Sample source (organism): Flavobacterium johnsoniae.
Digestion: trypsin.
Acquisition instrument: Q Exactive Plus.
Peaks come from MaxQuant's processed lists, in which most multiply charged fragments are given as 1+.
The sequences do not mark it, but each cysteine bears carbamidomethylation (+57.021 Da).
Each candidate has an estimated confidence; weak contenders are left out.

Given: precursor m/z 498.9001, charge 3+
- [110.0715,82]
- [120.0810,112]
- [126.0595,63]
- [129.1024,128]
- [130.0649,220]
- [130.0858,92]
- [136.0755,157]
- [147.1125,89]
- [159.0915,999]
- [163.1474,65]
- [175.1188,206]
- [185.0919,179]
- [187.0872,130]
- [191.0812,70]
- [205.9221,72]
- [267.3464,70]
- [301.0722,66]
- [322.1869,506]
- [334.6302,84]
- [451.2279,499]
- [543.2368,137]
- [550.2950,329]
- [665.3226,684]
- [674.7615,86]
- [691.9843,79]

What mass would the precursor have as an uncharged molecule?
Result 1493.678 Da; calc: (m/z − 1.00728) × 3.

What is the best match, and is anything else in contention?
1) SPQTETWDVEFR [99%]

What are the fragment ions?
120.0810 F immonium
159.0915 W immonium
175.1188 y1
185.0919 b2
322.1869 y2
451.2279 y3
543.2368 b5
550.2950 y4
665.3226 y5

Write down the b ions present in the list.
b2 and b5.

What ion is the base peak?
The peak at m/z 159.0915 belongs to W immonium, i.e. the immonium ion of tryptophan.

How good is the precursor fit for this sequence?
By calculation the m/z is 498.9002, which means an error of -0.1 ppm.